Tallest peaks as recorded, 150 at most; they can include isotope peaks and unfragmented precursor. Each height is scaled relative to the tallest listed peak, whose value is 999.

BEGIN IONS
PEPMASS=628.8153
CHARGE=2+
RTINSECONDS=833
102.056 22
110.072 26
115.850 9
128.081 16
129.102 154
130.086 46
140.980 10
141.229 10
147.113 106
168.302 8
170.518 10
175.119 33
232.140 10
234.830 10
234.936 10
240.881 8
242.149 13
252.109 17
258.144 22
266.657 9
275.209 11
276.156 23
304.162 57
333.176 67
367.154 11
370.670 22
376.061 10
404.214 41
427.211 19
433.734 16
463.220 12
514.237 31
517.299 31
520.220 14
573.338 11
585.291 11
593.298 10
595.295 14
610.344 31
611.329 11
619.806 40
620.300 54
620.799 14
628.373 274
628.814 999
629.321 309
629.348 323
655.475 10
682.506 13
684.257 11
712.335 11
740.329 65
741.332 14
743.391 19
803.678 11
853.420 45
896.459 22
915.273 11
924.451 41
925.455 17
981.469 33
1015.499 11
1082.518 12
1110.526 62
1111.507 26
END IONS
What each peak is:
ion	m/z
y1 +K	147.113
y2 +E	276.156
y3 +G	333.176
y4 +A	404.214
y5 +L	517.299
y7 +PE	743.391
b4	514.237
b6 +PE	740.329
b6^2	370.670
b7 +L	853.420
b7^2	427.211
b8 +A	924.451
b9 +G	981.469
b10 +E	1110.526
y1-18	129.102
y1-17	130.086
y2-18	258.144
y10-18	1082.518
a6	712.335
a8	896.459
parent-18^2	619.806
parent-17^2	620.300
parent^2	628.814
int LAG	242.149
Imm-E	102.056
parent-17^2 M+1	620.799
parent^2 M+1	629.321
b6 M+1	741.332
b8 M+1	925.455
Suggested sequence: RENNPELAGEK
Reliability: very high
Modified residues: none; Theoretical neutral mass: 1255.6157 Da; Intensity explained: 68%; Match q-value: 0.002; From protein: Eukaryotic translation initiation factor 2 subunit beta (AXG93_1024s1010, A0A176VPK6); Protein's organism: Marchantia polymorpha; Termini: one end was not made by the enzyme

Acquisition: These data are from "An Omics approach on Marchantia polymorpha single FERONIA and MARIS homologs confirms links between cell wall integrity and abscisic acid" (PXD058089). The origin of the sample is Marchantia polymorpha. Thalli with rhizoids ground, urea/DTT extraction, chloroform-methanol precipitation, trypsin digest; pooled library SCX StageTip fractionation; EASY-nLC 1200 C18 nanoLC, Q Exactive Plus, data-dependent Top15 HCD. The sample: run type: fraction series; material: thallus with rhizoids; pooled conditions: Tak-1, Tak-2, Mpfer-1, Mpmri-1; extract: strong cation exchange fractionation; fraction: SCX fraction 7. Digested with trypsin. Instrument = Q Exactive Plus; fragmentation = HCD.